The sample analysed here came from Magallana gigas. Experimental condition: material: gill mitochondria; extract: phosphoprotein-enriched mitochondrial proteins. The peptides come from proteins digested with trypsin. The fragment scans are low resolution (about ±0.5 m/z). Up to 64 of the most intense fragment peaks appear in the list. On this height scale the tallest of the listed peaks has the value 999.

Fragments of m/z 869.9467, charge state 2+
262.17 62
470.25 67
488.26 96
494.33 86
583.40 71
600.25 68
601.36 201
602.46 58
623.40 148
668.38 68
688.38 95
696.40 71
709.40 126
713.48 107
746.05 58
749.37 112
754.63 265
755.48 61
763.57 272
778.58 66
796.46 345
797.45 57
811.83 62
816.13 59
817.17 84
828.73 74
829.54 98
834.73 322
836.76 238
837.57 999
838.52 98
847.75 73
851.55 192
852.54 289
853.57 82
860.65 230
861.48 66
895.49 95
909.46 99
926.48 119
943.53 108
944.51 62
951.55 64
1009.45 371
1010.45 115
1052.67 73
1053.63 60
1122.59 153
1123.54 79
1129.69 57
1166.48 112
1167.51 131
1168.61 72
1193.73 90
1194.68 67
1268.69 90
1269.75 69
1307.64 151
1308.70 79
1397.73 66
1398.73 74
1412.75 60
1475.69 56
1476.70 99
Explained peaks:
b6-NH3 600.25
y6 709.40
b7-NH3 713.48
y7 796.46
y7 isotope 797.45
y8 895.49
b9-NH3 926.48
b9 943.53
b9 isotope 944.51
y9 1009.45
y9 isotope 1010.45
y10 1122.59
y10 isotope 1123.54
y11 1193.73
y11 isotope 1194.68
y12 1307.64
y12 isotope 1308.70
Candidates:
1) GNFINAINVSSYTNPK, 90%
Mods: none; Formula: C77H119N21O25; Theoretical neutral mass: 1737.8686 Da; Precursor error: +5.9 ppm; Bond coverage: 7 of 15; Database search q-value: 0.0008; Neutral mass: 1737.879 Da; Residues whose order the peaks leave open: G1-I4, S11-K16